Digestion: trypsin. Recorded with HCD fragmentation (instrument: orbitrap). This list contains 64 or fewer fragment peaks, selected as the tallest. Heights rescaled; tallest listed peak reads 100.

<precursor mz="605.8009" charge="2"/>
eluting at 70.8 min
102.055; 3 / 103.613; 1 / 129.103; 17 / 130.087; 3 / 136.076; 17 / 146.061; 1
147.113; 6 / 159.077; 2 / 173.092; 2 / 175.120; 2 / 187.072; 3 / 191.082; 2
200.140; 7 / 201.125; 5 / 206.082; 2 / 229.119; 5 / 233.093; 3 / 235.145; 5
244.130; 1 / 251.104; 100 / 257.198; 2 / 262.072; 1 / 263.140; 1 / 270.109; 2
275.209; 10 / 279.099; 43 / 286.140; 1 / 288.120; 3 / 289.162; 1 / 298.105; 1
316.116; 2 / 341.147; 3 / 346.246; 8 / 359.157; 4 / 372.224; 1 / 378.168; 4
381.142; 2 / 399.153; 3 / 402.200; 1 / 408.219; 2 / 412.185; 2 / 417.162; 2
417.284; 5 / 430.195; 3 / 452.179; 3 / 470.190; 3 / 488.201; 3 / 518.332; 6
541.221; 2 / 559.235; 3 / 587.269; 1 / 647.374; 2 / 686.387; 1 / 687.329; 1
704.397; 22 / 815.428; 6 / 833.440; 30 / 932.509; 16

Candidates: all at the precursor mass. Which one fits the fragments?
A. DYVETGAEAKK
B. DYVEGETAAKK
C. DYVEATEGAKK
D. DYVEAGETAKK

Candidate B. Matched b and y ion counts: 8 for A, 11 for B, 8 for C and 8 for D.

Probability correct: 0.99
Peak assignments: 147.113 y(1) | 275.209 y(2) | 346.246 y(3) | 417.284 y(4) | 518.332 y(5) | 647.374 y(6) | 704.397 y(7) | 833.440 y(8) | 932.509 y(9) | 279.099 b(2) | 378.168 b(3) | 129.103 y(1)-H2O | 130.087 y(1)-NH3 | 257.198 y(2)-H2O | 686.387 y(7)-H2O | 815.428 y(8)-H2O | 408.219 y(8)-H2O++ | 251.104 a(2) | 159.077 EG-CO internal | 173.092 TA internal | 187.072 EG internal | 200.140 AK internal | 201.125 VE-CO internal | 229.119 VE internal | 235.145 YV-CO internal | 244.130 TAA internal | 263.140 YV internal | 270.109 GET-H2O internal | 286.140 VEG internal | 288.120 GET internal | 298.105 EGE-H2O internal | 316.116 EGE internal | 359.157 GETA internal | 372.224 TAAK internal | 417.162 EGET internal | 102.055 E immonium | 136.076 Y immonium